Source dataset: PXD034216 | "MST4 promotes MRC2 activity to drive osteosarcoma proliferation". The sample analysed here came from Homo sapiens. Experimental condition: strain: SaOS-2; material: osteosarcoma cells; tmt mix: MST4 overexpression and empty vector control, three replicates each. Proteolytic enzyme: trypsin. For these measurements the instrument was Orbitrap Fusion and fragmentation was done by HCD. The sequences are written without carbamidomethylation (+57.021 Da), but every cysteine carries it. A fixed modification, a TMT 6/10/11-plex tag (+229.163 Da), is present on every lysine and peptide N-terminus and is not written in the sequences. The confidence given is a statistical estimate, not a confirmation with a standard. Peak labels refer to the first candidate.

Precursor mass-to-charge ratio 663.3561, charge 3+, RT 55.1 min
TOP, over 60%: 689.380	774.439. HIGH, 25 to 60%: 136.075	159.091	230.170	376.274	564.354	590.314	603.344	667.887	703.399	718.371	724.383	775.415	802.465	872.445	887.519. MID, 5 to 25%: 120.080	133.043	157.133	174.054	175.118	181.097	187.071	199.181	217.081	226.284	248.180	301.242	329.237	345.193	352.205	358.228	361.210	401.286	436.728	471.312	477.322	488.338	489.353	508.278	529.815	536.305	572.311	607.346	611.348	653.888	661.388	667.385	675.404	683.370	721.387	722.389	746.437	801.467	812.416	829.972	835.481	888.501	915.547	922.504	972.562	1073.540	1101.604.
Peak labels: 689.380 b(4) | 136.075 imm. Y | 230.170 intact tag | 376.274 y(1) | 564.354 y(3) | 802.465 b(5) | 159.091 imm. W | 724.383 y(4) | 477.322 y(2) | 133.043 imm. C(cam) | 1101.604 b(8) | 915.547 b(6) | 661.388 a(4) | 972.562 b(7) | 471.312 b(3) | 358.228 b(2)
Call: GALW(diox)ILGEYCSTK (strong)
Modified residues: dioxidation on W4 | Molecular formula: C84[13C]8H144N18[15N]2O26S | Monoisotopic mass: 1987.0490 Da | Intensity explained: 35% | Bond coverage: 11 of 12 | Precursor neutral mass: 1987.046 Da